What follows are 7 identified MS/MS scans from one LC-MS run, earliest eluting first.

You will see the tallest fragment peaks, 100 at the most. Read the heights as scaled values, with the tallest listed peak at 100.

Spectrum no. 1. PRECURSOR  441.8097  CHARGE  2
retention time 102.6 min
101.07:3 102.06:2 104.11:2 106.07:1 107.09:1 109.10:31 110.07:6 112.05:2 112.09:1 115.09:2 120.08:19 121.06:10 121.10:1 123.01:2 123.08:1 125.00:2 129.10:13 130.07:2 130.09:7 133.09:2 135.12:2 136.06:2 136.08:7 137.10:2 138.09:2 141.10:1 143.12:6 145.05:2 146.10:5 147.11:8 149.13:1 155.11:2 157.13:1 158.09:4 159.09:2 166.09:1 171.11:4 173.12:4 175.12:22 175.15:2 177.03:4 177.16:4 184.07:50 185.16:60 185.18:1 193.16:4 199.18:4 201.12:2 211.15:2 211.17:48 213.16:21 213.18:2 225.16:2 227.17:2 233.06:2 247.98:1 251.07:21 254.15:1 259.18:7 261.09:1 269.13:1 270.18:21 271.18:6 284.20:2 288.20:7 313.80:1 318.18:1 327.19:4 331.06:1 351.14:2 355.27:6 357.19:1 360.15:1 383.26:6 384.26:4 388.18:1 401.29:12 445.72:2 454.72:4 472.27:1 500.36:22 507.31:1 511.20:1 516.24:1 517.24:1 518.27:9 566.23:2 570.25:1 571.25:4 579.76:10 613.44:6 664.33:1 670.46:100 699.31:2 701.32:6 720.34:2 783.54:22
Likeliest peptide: VLGLVILR (prob. 0.99)
Marked peaks:
670.46 → y6
185.16 → a2
500.36 → y4
783.54 → y7
175.12 → y1
270.18 → b3
213.16 → b2
401.29 → y3
288.20 → y2
271.18 → y2-NH3
613.44 → y5
355.27 → a4
383.26 → b4
143.12 → internal LG-CO
171.11 → internal LG
158.09 → y1-NH3
384.26 → y3-NH3
199.18 → internal IL-CO
227.17 → internal IL
284.20 → internal LGL
112.09 → R-NH3 immonium

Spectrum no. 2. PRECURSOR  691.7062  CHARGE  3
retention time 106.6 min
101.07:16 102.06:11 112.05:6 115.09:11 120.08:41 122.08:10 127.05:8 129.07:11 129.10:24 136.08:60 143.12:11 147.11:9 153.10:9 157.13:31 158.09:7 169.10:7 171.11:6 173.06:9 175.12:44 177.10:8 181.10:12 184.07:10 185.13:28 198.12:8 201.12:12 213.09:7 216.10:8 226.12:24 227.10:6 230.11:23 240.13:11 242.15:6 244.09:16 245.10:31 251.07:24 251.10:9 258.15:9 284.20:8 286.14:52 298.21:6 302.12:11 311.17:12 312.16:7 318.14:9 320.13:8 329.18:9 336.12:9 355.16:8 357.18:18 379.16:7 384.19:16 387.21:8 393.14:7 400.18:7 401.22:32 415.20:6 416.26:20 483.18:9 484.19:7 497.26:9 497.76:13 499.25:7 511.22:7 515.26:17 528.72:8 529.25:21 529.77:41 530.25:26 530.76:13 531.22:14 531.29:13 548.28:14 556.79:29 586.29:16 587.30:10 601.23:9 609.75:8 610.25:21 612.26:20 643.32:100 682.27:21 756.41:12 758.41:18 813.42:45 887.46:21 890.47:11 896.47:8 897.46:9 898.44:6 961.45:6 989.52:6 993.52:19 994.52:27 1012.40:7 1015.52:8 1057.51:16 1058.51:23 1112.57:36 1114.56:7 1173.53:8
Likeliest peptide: AILSQYATIPQENLDAVAR (prob. 0.99)
Marked peaks:
136.08 → Y immonium
286.14 → internal DAV
175.12 → y1
1112.57 → y10
157.13 → a2
556.79 → y10 2+
185.13 → b2
887.46 → y8
416.26 → y4
758.41 → y7
357.18 → internal ENL
101.07 → Q immonium
548.28 → y10-NH3 2+
531.29 → y5
311.17 → internal LSQ-H2O
102.06 → E immonium
329.18 → internal LSQ
1015.52 → y9
355.16 → internal PQE
379.16 → internal SQY
158.09 → y1-NH3
298.21 → b3
242.15 → internal AVA

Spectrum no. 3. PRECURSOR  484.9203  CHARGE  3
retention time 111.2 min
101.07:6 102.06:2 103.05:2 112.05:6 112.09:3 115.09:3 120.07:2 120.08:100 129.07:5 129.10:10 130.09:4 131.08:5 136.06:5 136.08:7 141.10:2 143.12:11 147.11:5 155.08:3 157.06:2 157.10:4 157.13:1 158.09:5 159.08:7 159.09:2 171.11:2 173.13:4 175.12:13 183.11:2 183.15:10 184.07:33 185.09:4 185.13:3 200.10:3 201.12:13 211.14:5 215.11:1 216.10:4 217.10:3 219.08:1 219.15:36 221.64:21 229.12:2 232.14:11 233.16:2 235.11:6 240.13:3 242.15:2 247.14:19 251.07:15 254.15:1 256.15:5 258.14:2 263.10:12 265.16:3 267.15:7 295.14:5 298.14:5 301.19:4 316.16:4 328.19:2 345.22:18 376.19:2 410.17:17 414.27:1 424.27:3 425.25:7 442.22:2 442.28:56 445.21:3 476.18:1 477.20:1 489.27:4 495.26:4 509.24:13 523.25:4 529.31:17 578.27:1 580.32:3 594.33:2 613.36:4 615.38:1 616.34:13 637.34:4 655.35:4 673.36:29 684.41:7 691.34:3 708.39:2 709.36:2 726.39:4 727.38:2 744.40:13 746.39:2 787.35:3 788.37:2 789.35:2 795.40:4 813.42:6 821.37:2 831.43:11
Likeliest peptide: VFFDISAGSSPLGR (prob. 0.99)
Marked peaks:
120.08 → F immonium
442.28 → y4
219.15 → a2
673.36 → y7
221.64 → y4 2+
247.14 → b2
345.22 → y3
410.17 → internal FFD
529.31 → y5
175.12 → y1
744.40 → y8
201.12 → internal IS
616.34 → y6
509.24 → b4
263.10 → internal FD
232.14 → y2
143.12 → internal LG-CO
831.43 → y9
183.15 → internal PL-CO
267.15 → internal FF-CO
425.25 → y4-NH3
159.08 → internal SA
101.07 → internal AG-CO
813.42 → y9-H2O
235.11 → internal FD-CO
211.14 → internal PL
256.15 → y5-H2O 2+
295.14 → internal FF
131.08 → internal SA-CO
158.09 → y1-NH3
129.07 → internal AG
173.13 → internal IS-CO
216.10 → internal SAG
157.10 → internal SP-CO
185.09 → internal SP
655.35 → y7-H2O
523.25 → internal FFDI
726.39 → y8-H2O
265.16 → y5 2+
424.27 → y4-H2O
112.09 → R-NH3 immonium
727.38 → y8-NH3
229.12 → internal DI
171.11 → internal LG
376.19 → internal FDI
183.11 → internal IS-H2O
215.11 → y2-NH3

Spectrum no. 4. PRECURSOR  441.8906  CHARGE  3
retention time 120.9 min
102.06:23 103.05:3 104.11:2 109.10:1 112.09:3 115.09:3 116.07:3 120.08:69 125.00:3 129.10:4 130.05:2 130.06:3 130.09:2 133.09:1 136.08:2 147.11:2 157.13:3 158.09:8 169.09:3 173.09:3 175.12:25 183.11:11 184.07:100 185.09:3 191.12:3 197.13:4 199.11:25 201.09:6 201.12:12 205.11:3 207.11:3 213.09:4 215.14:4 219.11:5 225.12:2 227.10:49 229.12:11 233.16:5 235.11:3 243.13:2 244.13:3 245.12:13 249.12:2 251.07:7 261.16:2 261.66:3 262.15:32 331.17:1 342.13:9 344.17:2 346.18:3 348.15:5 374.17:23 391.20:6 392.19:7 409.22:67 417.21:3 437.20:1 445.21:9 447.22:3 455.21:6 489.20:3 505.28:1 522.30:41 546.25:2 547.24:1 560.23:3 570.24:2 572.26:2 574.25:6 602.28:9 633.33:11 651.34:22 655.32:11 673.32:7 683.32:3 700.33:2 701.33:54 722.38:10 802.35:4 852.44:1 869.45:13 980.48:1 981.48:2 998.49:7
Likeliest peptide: LDPEFAELFSR (prob. 0.99)
Marked peaks:
120.08 → F immonium
409.22 → y3
227.10 → internal PE
522.30 → y4
262.15 → y2
199.11 → internal PE-CO
175.12 → y1
374.17 → internal PEF
102.06 → E immonium
651.34 → y5
869.45 → y7
245.12 → y2-NH3
201.12 → a2
633.33 → y5-H2O
229.12 → b2
722.38 → y6
445.21 → internal PEFA
602.28 → b5
342.13 → internal DPE
158.09 → y1-NH3
998.49 → y8
392.19 → y3-NH3
673.32 → b6
455.21 → b4
391.20 → y3-H2O
574.25 → internal PEFAE
201.09 → internal AE
348.15 → internal EFA
219.11 → internal FA
233.16 → internal LF-CO
215.14 → internal EL-CO
213.09 → internal DP
802.35 → b7
185.09 → internal DP-CO
235.11 → internal FS
173.09 → internal AE-CO
112.09 → R-NH3 immonium
205.11 → y3 2+
489.20 → internal DPEF
191.12 → internal FA-CO
207.11 → internal FS-CO
261.66 → y4 2+
243.13 → internal EL
261.16 → internal LF
225.12 → internal EL-H2O
505.28 → y4-NH3
980.48 → y8-H2O
437.20 → b4-H2O

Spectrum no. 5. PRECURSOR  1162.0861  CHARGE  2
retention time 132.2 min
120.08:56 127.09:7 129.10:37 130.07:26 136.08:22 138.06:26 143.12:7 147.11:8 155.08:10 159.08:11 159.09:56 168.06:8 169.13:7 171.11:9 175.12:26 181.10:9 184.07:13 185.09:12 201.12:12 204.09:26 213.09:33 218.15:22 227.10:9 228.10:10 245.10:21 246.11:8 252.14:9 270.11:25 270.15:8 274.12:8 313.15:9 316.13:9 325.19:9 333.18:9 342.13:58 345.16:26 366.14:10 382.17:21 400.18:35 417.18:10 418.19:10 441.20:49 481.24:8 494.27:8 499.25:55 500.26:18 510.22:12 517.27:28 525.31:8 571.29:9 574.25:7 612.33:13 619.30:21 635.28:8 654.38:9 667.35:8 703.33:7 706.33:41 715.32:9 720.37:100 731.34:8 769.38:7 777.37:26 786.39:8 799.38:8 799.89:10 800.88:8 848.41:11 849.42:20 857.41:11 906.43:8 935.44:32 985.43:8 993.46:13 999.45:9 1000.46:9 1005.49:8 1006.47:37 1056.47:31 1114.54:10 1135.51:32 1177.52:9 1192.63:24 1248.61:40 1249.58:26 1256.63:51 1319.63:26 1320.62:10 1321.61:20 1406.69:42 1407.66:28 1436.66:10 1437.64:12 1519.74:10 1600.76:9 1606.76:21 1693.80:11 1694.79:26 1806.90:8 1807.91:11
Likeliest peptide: SSAATVLSSLSALEASAASGSAADAK (prob. 0.99)
Marked peaks:
499.25 → b6-H2O
1406.69 → y16
706.33 → y8
1248.61 → y14
129.10 → y1-H2O
1006.47 → y12
400.18 → b5-H2O
935.44 → y11
1135.51 → y13
517.27 → b6
777.37 → y9
1319.63 → y15
218.15 → y2
1606.76 → y18
619.30 → y7
612.33 → b7-H2O
201.12 → y2-NH3
1693.80 → y19
848.41 → y10
1807.91 → y20 isotope
228.10 → b3-H2O
418.19 → b5
1519.74 → y17
333.18 → y3
786.39 → b9-H2O
1806.90 → y20
147.11 → y1
246.11 → b3

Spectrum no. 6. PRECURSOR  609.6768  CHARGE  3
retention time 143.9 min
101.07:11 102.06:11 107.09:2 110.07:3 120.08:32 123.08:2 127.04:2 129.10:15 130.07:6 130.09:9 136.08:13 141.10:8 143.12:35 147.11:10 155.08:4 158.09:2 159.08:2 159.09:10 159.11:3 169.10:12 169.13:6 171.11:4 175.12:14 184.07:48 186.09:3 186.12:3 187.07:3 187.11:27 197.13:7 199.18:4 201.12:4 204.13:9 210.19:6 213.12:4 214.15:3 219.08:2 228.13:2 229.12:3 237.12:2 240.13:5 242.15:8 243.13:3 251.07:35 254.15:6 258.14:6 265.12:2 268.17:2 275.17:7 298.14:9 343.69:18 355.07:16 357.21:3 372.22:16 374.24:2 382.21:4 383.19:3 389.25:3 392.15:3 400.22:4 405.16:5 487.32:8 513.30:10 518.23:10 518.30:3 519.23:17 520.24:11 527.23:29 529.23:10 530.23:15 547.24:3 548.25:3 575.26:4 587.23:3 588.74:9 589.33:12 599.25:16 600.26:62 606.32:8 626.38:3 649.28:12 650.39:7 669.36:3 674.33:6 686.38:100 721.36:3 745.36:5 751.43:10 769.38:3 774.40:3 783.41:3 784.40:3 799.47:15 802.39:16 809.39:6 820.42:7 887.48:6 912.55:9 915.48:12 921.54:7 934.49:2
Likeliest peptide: WAM(+15.99)LGVAGIIIPAELTR (prob. 0.98)
Marked peaks:
686.38 → y6
343.69 → y6 2+
802.39 → b8
372.22 → y3-NH3
799.47 → y7
175.12 → y1
589.33 → y5
915.48 → b9
102.06 → E immonium
159.09 → W immonium
912.55 → y8
298.14 → internal PAE
242.15 → internal AGI
674.33 → b6
887.48 → a9
405.16 → b3
745.36 → b7
575.26 → b5
186.12 → y3-H2O 2+
518.30 → y4
389.25 → y3
669.36 → y6-NH3
774.40 → a8
158.09 → y1-NH3
228.13 → internal GVA

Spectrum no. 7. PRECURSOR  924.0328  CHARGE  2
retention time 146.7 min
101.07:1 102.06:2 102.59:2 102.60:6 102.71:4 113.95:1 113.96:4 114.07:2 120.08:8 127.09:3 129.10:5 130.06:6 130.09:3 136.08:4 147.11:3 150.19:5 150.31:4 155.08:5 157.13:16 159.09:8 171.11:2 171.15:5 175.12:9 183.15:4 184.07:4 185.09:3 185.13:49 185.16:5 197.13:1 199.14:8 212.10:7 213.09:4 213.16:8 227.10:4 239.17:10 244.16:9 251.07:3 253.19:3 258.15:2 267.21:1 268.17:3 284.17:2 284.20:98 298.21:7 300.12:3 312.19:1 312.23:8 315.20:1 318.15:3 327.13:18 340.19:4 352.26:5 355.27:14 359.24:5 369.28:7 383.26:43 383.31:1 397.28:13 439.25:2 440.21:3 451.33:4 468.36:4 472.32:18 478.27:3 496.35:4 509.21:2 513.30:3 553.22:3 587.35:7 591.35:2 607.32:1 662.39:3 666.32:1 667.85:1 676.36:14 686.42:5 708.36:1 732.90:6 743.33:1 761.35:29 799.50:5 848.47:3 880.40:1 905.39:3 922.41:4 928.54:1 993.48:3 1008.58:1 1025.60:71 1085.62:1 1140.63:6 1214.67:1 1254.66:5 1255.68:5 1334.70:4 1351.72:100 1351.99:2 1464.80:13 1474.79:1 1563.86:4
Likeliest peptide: ALVVLPNDPELVDILAR (prob. 0.99)
Marked peaks:
1351.72 → y12
284.20 → b3
1025.60 → y9
185.13 → b2
383.26 → b4
327.13 → internal PND
472.32 → y4
157.13 → a2
676.36 → y12 2+
355.27 → a4
1464.80 → y13
175.12 → y1
213.16 → internal LV
312.23 → internal LVV
199.14 → internal VV
212.10 → internal PN
587.35 → y5
298.21 → internal ILA
1140.63 → y10
732.90 → y13 2+
359.24 → y3
171.15 → internal VV-CO
799.50 → y7
185.16 → internal LV-CO
686.42 → y6
1254.66 → y11
468.36 → a5
496.35 → b5
227.10 → internal PE
213.09 → internal DP
1563.86 → y14
1334.70 → y12-NH3
340.19 → internal PEL
440.21 → internal LPND
185.09 → internal DP-CO
513.30 → y9 2+
553.22 → internal PNDPE
102.06 → E immonium
439.25 → internal PELV
928.54 → y8
667.85 → y12-NH3 2+

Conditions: The specimen is from Chlorella vulgaris. The study compares protein extraction from the green alga Chlorella vulgaris by classical microwave treatment and by a self-developed spark discharge (plasma), and looks at protein modifications to judge which method is gentler. Proteins were recovered from the supernatant and the pellet, processed either directly after treatment or after 2 h incubation on ice. The sample: material: whole cells; treatment: spark discharge; extract: pellet; time: directly processed. The digest was prepared with trypsin. Instrument: Q Exactive; fragmentation: HCD.